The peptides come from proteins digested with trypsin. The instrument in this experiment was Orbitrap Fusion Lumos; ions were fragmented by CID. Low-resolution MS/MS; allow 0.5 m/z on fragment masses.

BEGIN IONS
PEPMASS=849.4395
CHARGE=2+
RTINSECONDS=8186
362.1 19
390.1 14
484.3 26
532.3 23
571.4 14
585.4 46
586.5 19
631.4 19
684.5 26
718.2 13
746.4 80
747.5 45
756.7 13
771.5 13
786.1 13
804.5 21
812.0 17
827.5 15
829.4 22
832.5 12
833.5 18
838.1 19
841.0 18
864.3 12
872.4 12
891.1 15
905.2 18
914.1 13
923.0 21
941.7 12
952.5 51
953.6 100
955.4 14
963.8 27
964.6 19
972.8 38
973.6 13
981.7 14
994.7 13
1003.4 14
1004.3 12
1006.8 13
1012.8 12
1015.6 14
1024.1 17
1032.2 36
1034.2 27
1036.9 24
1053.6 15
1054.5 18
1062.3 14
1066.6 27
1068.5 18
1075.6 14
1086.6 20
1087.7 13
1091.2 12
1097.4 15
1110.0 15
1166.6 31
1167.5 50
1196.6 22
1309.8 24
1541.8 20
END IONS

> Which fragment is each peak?
532.3 (y4), 952.5 (y7 +FC(cam)L), 390.1 (b1 +(tmt)-C(cam)), 631.4 (b3 +LQ), 746.4 (b4 +D), 1053.6 (b6 +FC(cam)), 1166.6 (b7 +L), 362.1 (a1), 747.5 (b4 13C)

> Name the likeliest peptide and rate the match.
(tmt)-C(cam)LQDFC(cam)LPFLR, 90%

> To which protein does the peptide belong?
E3 ubiquitin-protein ligase UBR3 (UBR3, Q6ZT12), residues 1645 to 1655.

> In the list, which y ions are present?
y4 and y7.

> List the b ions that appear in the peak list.
b1, b3, b4, b6 and b7.